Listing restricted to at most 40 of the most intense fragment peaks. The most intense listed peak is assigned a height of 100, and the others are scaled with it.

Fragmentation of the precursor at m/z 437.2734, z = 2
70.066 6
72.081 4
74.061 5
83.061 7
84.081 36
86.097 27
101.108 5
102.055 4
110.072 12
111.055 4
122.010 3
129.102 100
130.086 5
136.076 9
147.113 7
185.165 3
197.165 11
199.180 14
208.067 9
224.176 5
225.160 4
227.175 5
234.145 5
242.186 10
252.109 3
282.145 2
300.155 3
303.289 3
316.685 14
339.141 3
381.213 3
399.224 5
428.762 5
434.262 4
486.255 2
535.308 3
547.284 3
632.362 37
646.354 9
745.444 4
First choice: KLPTTVSK
ID confidence: firm, 99%
Chemical formula: C39H72N10O12 | Intensity explained: 74% | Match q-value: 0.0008 | Protein match: Cytoskeleton-associated protein 2 (Ckap2, Q3V1H1) | Residues: 203-210 | Measured neutral mass: 872.532 Da | Stretches of unproven order: T5-V6
Annotated peaks: imm(P) at 70.066 | imm(V) at 72.081 | imm(T) at 74.061 | imm(K-17) at 84.081 | imm(L/I) at 86.097 | a1 at 101.108 | y1-18 at 129.102 | y1-17 at 130.086 | y1 at 147.113 | b2-18 at 224.176 | b2-17 at 225.160 | y2 at 234.145 | b2 at 242.186 | int(PTT-18) at 282.145 | int(PTT) at 300.155 | y6^2 at 316.685 | int(PTTV) at 399.224 | parent-17^2 at 428.762 | y4 at 434.262 | int(PTTVS) at 486.255 | y5 at 535.308 | y6 at 632.362 | y7 at 745.444

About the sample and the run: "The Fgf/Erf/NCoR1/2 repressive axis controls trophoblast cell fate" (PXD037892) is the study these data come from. The biological material was derived from Mus musculus. Sample details: strain: TSGFP trophoblast stem cell line; material: trophoblast stem cells; genotype: Tbl1x-3xFlag overexpression; treatment: PD0325901; dose: 3 µM; extract: anti-FLAG co-immunoprecipitation of nuclear extract, on-bead digest; method: Q Exactive HF. Digestion protease: trypsin. Peptides were fragmented with HCD.